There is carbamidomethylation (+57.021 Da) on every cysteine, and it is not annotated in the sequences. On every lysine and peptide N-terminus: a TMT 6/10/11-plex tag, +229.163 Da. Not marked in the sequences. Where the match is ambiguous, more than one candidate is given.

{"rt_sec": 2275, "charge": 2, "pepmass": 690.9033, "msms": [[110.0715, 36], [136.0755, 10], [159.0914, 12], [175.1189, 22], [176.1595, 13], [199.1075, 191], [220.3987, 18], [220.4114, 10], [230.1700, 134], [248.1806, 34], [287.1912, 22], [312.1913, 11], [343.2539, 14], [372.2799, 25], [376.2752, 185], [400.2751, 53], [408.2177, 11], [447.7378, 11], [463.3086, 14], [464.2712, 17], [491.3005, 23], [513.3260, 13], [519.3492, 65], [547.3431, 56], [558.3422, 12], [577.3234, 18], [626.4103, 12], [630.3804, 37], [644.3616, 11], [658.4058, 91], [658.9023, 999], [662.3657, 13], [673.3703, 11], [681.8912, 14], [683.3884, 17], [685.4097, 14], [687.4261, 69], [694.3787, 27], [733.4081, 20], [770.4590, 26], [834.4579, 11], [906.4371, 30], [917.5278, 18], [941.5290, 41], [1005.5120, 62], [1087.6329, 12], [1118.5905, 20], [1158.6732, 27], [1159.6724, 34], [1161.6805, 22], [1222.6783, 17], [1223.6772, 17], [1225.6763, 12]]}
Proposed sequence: GLFM[+15.9949]PVDK
Estimated probability: 0.99
Mods: oxidation on M4
Formula: C58[13C]8H107N11[15N]2O16S
Precursor error: +2.3 ppm
Explained intensity: 66%
Protein match: DUF47 family protein (DQK91_16095, A0A6P1ZH52)
Position in protein: 79-86
Protein's organism: Oceanidesulfovibrio marinus
Precursor neutral mass: 1379.792 Da
Termini: one end was not made by the enzyme
Residues the ladder does not order: P5-V6
Peak identities:
376.28,y1
491.30,y2
687.43,y4
834.46,y5
287.19,b1
400.28,b2
547.34,b3
694.38,b4
770.46,y5-CH4SO
917.53,y6-CH4SO
630.38,b4-CH4SO
941.53,b7-CH4SO
372.28,a2
519.35,a3
658.90,p-CH4SO++
681.89,p-H2O++
230.17,intact tag

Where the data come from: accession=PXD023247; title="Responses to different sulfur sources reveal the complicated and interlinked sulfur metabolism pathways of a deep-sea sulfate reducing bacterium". Material from Oceanidesulfovibrio marinus was analysed. For digestion, trypsin was used. Instrument used: Q Exactive Plus. Fragmentation used: HCD.